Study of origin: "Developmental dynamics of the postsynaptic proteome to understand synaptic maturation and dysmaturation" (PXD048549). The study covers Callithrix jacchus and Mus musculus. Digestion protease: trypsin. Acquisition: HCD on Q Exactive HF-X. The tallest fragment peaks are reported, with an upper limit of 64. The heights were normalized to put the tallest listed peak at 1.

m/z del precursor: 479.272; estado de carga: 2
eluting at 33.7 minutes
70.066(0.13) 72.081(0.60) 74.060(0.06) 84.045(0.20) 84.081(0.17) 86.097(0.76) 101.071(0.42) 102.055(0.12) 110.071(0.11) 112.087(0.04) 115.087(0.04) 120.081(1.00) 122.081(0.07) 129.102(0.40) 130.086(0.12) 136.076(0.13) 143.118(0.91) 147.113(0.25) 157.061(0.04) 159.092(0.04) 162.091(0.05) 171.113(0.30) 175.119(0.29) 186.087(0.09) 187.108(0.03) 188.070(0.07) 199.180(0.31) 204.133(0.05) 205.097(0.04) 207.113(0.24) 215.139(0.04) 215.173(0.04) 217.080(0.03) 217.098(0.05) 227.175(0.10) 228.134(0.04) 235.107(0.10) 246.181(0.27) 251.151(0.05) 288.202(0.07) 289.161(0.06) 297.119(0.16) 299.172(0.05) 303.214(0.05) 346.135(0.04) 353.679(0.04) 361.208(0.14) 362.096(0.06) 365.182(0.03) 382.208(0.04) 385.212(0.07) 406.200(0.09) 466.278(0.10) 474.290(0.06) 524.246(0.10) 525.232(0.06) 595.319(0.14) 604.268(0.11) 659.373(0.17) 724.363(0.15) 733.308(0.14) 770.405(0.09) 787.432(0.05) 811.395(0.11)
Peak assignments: 72.081 -> imm V, 84.045 -> imm Q-NH3, 84.081 -> imm K-NH3, 86.097 -> imm L/I, 101.071 -> imm Q, 129.102 -> y1-H2O+, 130.086 -> y1-NH3+, 143.118 -> a2+, 147.113 -> y1+, 171.113 -> b2+, 246.181 -> y2+, 299.172 -> b3+, 361.208 -> y3+, 385.212 -> y7-H2O++, 474.290 -> y4+, 659.373 -> y6+, 770.405 -> y7-NH3+, 787.432 -> y7+
Matches:
  AVQGQIDVK [firm]
Modified residues: none | Elemental formula: C41H72N12O14 | Theoretical neutral mass: 956.5291 Da | Matched intensity: 50% | Bonds covered: 6 of 8 | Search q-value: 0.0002 | From protein: Microtubule-associated protein (MAP2, A0A2R8P7U8) | Location: 1207-1215 | Stretches of unproven order: A1-V2, G4-Q5